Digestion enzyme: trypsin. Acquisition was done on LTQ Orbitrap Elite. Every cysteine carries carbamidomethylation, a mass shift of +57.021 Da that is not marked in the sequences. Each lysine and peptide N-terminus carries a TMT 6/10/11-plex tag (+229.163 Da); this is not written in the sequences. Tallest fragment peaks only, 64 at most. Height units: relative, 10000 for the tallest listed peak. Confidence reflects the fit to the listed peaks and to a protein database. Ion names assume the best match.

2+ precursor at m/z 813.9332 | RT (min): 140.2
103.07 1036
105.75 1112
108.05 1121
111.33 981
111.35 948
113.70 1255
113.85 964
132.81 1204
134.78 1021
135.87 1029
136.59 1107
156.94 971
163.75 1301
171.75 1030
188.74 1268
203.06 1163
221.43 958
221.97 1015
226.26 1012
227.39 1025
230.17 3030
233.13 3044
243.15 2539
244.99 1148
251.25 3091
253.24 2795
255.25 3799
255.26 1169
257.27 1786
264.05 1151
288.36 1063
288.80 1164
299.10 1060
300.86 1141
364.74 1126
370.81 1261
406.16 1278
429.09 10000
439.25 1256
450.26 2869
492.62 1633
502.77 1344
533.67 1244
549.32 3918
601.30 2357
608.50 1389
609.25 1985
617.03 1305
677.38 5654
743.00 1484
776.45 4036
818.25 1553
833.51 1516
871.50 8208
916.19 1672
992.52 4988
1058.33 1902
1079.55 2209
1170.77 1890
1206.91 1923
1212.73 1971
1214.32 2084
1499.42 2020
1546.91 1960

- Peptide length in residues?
  It has 13 residues.

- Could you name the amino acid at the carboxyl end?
  Alanine, symbol A.

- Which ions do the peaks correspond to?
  {"450.26": "b2", "549.32": "b3", "677.38": "b4", "776.45": "b5", "992.52": "b7", "1079.55": "b8", "230.17": "whole tag"}

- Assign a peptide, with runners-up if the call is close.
  YGVQVTDSPYVVA, 99%

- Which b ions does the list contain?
  b2, b3, b4, b5, b7 and b8.